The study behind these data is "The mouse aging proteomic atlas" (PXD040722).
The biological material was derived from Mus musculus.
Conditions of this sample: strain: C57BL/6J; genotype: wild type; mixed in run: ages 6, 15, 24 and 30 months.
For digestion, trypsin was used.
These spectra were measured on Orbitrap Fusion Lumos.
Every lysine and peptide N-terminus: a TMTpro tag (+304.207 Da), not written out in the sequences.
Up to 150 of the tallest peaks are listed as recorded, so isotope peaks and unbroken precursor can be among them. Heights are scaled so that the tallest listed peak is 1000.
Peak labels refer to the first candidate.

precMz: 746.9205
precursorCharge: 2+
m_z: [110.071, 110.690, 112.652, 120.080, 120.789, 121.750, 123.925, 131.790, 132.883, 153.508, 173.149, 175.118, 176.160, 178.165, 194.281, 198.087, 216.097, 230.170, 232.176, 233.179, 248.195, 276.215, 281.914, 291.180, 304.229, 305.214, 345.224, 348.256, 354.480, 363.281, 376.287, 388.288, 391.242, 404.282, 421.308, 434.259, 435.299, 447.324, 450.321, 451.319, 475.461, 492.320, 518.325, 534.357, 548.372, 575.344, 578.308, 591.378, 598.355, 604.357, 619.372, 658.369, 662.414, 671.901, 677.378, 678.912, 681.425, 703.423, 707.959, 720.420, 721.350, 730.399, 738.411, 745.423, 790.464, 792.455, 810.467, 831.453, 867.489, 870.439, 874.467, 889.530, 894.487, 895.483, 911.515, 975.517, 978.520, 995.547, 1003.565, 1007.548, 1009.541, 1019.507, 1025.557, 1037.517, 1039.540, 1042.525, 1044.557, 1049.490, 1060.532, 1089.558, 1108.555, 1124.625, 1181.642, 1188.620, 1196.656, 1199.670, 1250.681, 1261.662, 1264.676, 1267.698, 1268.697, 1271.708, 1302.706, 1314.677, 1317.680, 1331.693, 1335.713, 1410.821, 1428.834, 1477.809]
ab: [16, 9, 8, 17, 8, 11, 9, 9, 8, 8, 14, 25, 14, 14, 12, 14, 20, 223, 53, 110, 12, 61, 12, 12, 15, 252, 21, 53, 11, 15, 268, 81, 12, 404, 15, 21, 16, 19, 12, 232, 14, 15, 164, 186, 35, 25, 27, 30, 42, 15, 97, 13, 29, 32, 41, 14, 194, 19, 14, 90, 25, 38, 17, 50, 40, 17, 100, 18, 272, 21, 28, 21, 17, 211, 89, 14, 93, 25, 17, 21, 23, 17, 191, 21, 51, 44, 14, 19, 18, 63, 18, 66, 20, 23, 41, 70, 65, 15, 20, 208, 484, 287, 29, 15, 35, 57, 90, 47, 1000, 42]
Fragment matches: b1 = 404.282; a5 = 867.489; a1 = 376.287; cleaved tag = 305.214; y1 = 451.319; b5 = 895.483; y3-CH4SO = 681.425; y6-CH4SO = 1025.557; y2-CH4SO = 534.357; b2 = 518.325; y4-CH4SO = 810.467; b3 = 619.372; b6-CH4SO = 978.520; y5-CH4SO = 911.515; y6 = 1089.558; b6 = 1042.525; y2 = 598.355; b4-H2O = 730.399; a3 = 591.378; y4 = 874.467; imm. F = 120.080; prec-NH3++ = 738.411; y5 = 975.517
Top hit: VNTEFM(+15.99)K (prob. 99%)
Chemical formula: C54[13C]14H111N11[15N]4O19S
Mass error: +0.8 ppm
Share of listed intensity explained: 41%
Bond coverage: 5 of 6
Stretches of unproven order: E4-F5